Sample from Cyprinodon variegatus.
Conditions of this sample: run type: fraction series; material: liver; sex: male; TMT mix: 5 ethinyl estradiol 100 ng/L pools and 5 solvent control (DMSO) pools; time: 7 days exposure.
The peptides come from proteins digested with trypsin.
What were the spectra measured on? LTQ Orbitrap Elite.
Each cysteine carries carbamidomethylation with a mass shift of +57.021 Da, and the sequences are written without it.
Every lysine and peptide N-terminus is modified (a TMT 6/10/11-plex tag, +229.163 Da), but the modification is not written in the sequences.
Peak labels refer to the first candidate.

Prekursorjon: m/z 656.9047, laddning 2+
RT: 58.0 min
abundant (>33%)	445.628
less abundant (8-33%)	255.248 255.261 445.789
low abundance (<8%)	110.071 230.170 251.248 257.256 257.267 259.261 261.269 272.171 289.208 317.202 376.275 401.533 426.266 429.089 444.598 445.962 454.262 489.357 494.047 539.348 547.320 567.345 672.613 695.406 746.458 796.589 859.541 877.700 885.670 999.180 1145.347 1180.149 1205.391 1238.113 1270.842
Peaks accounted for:
cleaved tag: 230.170
b2: 454.262
y1: 376.275
y4: 746.458
a2: 426.266
y2: 489.357
b4: 695.406
imm. H: 110.071
a3: 539.348
b3: 567.345
y5: 859.541
a1: 289.208
b1: 317.202
Leading candidate: SHIQELK - 85%
Modifications: only the fixed ones
Explained intensity: 14%
Backbone bonds with an ion: 6 of 6
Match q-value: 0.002
Protein's organism: Cyprinodon variegatus
Neutral mass: 1311.795 Da
Peptide ends: one end was not made by the enzyme